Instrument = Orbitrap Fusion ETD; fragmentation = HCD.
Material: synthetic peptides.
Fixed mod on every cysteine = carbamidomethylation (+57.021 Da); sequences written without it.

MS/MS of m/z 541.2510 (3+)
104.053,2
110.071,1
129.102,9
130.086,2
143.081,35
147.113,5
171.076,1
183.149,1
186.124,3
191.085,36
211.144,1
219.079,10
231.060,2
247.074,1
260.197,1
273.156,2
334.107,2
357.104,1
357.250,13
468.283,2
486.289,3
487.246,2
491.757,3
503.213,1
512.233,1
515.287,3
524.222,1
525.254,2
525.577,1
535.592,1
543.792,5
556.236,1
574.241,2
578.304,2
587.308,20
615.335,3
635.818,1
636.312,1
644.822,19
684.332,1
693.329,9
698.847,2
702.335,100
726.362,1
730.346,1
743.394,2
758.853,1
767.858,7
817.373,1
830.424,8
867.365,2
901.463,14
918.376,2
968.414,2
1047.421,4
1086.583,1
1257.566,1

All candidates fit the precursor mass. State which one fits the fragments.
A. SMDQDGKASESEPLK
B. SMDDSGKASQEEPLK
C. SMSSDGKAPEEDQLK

Answer: B (SMDDSGKASQEEPLK). A count of matched b and y ions gives 9 for A, 17 for B and 5 for C.

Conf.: 99%
Peaks accounted for:
- y_1, 147.113
- y_2, 260.197
- y_3, 357.250
- y_4, 486.289
- y_5, 615.335
- y_6, 743.394
- y_7, 830.424
- y_8, 901.463
- y_9++, 515.287
- y_10, 1086.583
- y_10++, 543.792
- y_11++, 587.308
- y_12++, 644.822
- y_13++, 702.335
- y_14++, 767.858
- y_14+++, 512.233
- b_2, 219.079
- b_3, 334.107
- y_1-H2O, 129.102
- y_1-NH3, 130.086
- y_4-H2O, 468.283
- y_6-NH3, 726.362
- y_11-H2O++, 578.304
- y_12-H2O++, 635.818
- y_12-NH3++, 636.312
- y_13-H2O++, 693.329
- y_14-H2O++, 758.853
- a_2, 191.085
- internal PL-CO, 183.149
- internal GK, 186.124
- internal PL, 211.144
- internal DD, 231.060
- internal MD, 247.074
- internal SGK, 273.156
- immonium M, 104.053